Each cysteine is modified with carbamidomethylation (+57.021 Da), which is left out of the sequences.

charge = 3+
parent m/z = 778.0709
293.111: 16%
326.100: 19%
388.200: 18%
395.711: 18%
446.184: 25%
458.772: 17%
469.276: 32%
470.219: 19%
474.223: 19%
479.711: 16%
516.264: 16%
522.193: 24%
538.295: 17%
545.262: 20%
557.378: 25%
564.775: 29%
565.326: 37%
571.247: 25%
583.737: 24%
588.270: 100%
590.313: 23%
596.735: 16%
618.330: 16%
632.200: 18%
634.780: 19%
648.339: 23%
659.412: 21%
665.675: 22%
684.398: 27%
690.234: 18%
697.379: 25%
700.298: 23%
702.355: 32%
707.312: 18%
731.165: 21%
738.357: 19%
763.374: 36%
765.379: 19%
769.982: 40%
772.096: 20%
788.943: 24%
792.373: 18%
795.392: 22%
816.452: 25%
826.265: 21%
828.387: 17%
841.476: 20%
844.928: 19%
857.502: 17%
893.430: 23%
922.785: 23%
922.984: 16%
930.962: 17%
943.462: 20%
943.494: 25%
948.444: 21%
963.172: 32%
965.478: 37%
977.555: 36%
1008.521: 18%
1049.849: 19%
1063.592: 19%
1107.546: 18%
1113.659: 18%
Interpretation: LGLALNFSVFYYEILNSPDR picked at isotope +1
Posterior probability: 30%
Could also be: nothing close
What each peak is:
474.223 y4
588.270 y5
943.494 y8
816.452 b8
571.247 y5-NH3
545.262 y9-NH3²⁺
565.326 b6-NH3

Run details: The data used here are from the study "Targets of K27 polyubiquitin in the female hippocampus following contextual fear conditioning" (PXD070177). The analysed material came from Rattus norvegicus. The study identifies proteins modified by K27-linked polyubiquitin in the dorsal hippocampus CA1 region of female rats after contextual fear conditioning, compared with naive animals. K27 polyubiquitinated proteins were immunoprecipitated and analysed by LC-MS/MS, with each sample run in duplicate. Experimental condition: strain: Sprague-Dawley; material: dorsal hippocampus CA1; extract: K27 polyubiquitin immunoprecipitation; sex: female. Proteolysis: trypsin. MS/MS acquired on Bruker Daltonics timsTOF series.